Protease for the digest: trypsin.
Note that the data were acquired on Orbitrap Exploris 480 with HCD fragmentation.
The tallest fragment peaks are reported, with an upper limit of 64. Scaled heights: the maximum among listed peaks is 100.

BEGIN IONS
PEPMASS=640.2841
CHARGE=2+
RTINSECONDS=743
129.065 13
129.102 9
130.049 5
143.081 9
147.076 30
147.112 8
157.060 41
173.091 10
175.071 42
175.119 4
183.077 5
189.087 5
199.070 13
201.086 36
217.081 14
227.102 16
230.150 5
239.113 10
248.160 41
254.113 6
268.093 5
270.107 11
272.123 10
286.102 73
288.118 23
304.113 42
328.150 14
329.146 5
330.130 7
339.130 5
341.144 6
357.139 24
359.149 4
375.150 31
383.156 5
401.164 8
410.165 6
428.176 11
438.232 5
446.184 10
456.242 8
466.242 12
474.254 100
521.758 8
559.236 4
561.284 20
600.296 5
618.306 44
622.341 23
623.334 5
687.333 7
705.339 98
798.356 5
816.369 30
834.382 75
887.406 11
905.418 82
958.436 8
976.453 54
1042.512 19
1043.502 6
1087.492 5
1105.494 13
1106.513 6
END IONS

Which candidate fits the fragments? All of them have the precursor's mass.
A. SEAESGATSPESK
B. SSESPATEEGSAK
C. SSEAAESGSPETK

It is C, SSEAAESGSPETK.

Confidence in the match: almost certain, 99%
Labelled peaks:
  147.11 y1
  248.16 y2
  474.25 y4
  561.28 y5
  618.31 y6
  705.34 y7
  834.38 y8
  905.42 y9
  976.45 y10
  1105.49 y11
  175.07 b2
  304.11 b3
  375.15 b4
  446.18 b5
  129.10 y1-H2O
  230.15 y2-H2O
  456.24 y4-H2O
  600.30 y6-H2O
  687.33 y7-H2O
  816.37 y8-H2O
  887.41 y9-H2O
  958.44 y10-H2O
  1087.49 y11-H2O
  157.06 b2-H2O
  286.10 b3-H2O
  357.14 b4-H2O
  428.18 b5-H2O
  147.08 a2
  143.08 internal AA
  173.09 internal EA-CO
  183.08 internal EA-H2O
  189.09 internal SE-CO
  199.07 internal SE-H2O
  201.09 internal EA
  217.08 internal SE
  227.10 internal PE
  254.11 internal EAA-H2O
  270.11 internal SEA-H2O
  272.12 internal EAA
  288.12 internal SEA
  328.15 internal PET
  329.15 internal SGSP
  401.16 internal EAAE